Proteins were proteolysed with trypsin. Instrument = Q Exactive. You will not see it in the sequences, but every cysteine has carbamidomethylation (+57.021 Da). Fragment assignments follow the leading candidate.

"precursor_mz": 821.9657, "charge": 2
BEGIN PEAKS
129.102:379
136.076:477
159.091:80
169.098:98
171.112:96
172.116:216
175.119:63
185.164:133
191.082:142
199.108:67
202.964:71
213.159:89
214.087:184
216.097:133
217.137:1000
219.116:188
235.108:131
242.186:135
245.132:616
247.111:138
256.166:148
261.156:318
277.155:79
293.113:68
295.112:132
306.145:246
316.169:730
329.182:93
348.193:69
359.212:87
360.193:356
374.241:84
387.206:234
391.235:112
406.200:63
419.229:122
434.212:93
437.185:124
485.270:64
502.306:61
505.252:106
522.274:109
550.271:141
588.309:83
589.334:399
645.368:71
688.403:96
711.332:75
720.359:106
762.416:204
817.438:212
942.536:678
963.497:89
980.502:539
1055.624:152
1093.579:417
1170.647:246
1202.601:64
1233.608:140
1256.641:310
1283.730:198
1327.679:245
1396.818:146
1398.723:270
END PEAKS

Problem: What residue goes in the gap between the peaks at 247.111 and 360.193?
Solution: The separation is 113.082, consistent with leucine or isoleucine (L/I) at residue mass 113.084.

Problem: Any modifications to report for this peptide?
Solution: Yes. To be listed: oxidation on M1.

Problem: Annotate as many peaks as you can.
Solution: 942.54 -> y9, 360.19 -> b3, 1170.65 -> y11, 1283.73 -> y12, 219.12 -> a2, 1055.62 -> y10, 1396.82 -> y13, 247.11 -> b2, 588.31 -> b5, 645.37 -> y6, 175.12 -> y1

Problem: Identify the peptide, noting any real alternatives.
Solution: M[+15.9949]VLLDLPSIGSQVVR
How sure: 0.99
Probably co-isolated: MLAAYLYEVSQLKN (2+, m/z 821.93): 245.13 -> b2, 261.16 -> y2, 316.17 -> b3, 374.24 -> y3, 387.21 -> b4, 550.27 -> b5, 589.33 -> y5, 688.40 -> y6, 817.44 -> y7, 980.50 -> y8, 1398.72 -> y12